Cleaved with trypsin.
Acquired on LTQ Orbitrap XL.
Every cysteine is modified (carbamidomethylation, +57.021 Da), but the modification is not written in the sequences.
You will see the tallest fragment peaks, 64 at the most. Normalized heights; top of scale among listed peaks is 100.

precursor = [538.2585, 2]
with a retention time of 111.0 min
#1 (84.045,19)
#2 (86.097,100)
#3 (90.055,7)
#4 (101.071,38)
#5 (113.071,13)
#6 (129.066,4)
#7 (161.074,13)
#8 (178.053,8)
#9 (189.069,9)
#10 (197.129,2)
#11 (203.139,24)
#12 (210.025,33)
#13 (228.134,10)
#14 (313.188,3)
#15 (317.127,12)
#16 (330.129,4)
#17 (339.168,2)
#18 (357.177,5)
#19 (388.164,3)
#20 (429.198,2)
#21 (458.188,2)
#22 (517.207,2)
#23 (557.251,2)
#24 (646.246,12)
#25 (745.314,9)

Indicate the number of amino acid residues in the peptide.
Length: 10 residues.

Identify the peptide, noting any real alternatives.
  GMQAEEVQIA, 99%

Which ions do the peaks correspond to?
84.05: E-H2O immonium | 86.10: L/I immonium | 90.06: y1 | 101.07: Q immonium | 161.07: a2 | 189.07: b2 | 203.14: y2 | 228.13: int. VQ | 313.19: y3-H2O | 317.13: b3 | 330.13: int. AEE | 339.17: int. EVQ-H2O | 357.18: int. EVQ | 388.16: b4 | 429.20: int. AEEV | 458.19: int. QAEE | 517.21: b5 | 646.25: b6 | 745.31: b7

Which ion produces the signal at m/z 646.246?
At m/z 646.246 the ion is b6, which denotes the first 6 residues (GMQAEE), charge 1+.